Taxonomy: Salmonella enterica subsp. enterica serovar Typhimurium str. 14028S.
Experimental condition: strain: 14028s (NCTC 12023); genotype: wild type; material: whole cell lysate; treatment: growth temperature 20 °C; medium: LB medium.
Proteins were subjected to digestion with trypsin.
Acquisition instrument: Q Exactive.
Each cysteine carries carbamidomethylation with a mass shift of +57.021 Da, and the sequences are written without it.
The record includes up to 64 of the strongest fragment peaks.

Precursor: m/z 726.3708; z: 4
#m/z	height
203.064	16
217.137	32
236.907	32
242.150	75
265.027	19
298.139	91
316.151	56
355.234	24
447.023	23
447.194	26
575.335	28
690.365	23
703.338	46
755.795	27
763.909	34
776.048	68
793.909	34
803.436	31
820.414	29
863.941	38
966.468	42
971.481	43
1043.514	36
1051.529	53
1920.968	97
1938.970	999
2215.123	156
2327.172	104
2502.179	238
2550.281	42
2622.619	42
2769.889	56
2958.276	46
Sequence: DSLMLQLYPDAELRESHTIDVLMGR
Assignment confidence: 90%
Competing matches: none close
Modifications: none | Formula: C125H204N34O41S2 | Precursor error: +6.1 ppm | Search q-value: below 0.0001
Explained peaks: 203.064 (b2) | 242.150 (int(LQ)) | 298.139 (b3-H2O) | 316.151 (b3) | 355.234 (int(LQL)) | 447.194 (b4) | 575.335 (y5) | 690.365 (y6) | 763.909 (y13++) | 803.436 (y7) | 863.941 (y15++) | 1043.514 (b9-H2O) | 1051.529 (y18++) | 1920.968 (y17-H2O) | 1938.970 (y17) | 2215.123 (y19)